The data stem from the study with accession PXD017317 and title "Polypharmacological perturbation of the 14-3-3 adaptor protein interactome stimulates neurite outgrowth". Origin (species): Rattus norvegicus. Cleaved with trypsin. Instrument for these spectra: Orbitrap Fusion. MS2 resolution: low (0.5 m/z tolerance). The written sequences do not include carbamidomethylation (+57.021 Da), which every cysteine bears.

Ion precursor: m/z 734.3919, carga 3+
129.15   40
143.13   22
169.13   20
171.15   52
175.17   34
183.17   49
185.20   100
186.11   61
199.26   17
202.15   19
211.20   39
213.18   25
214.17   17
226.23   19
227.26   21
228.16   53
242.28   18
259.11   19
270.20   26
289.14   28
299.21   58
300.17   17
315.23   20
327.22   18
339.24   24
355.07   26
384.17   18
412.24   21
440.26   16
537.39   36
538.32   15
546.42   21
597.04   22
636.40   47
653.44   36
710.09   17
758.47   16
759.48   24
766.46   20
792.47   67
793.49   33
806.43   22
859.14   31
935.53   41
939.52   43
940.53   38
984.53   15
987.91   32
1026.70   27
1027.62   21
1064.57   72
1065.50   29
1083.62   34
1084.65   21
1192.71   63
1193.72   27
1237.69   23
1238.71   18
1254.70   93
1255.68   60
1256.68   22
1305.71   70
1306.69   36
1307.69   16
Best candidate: LNSGLGQLILKEEMEKENR (0.99)
PTMs: none; Backbone bonds with an ion: 12 of 18; Neutral mass: 2200.154 Da; Order not fixed by the main ion series: L1-N2, G4-L5, G6-L8, M14-E15, K16-E17
What each peak is:
129.15   40 (?)
143.13   22 (?)
169.13   20 (?)
171.15   52 (?)
175.17   34 (y1)
183.17   49 (?)
185.20   100 (?)
186.11   61 (?)
199.26   17 (?)
202.15   19 (?)
211.20   39 (b2-NH3)
213.18   25 (?)
214.17   17 (?)
226.23   19 (?)
227.26   21 (?)
228.16   53 (b2)
242.28   18 (?)
259.11   19 (?)
270.20   26 (?)
289.14   28 (y2)
299.21   58 (?)
300.17   17 (?)
315.23   20 (b3)
327.22   18 (?)
339.24   24 (?)
355.07   26 (?)
384.17   18 (?)
412.24   21 (?)
440.26   16 (?)
537.39   36 (?)
538.32   15 (?)
546.42   21 (y4)
597.04   22 (y9 2+)
636.40   47 (?)
653.44   36 (y10 2+)
710.09   17 (y11 2+)
758.47   16 (?)
759.48   24 (?)
766.46   20 (y12 2+ or b8-NH3)
792.47   67 (?)
793.49   33 (?)
806.43   22 (y6)
859.14   31 (y14 2+)
935.53   41 (y7)
939.52   43 (?)
940.53   38 (?)
984.53   15 (?)
987.91   32 (y17 2+)
1026.70   27 (?)
1027.62   21 (?)
1064.57   72 (y8)
1065.50   29 (y8 M+1)
1083.62   34 (?)
1084.65   21 (?)
1192.71   63 (y9)
1193.72   27 (y9 M+1)
1237.69   23 (?)
1238.71   18 (?)
1254.70   93 (?)
1255.68   60 (?)
1256.68   22 (?)
1305.71   70 (y10)
1306.69   36 (y10 M+1)
1307.69   16 (?)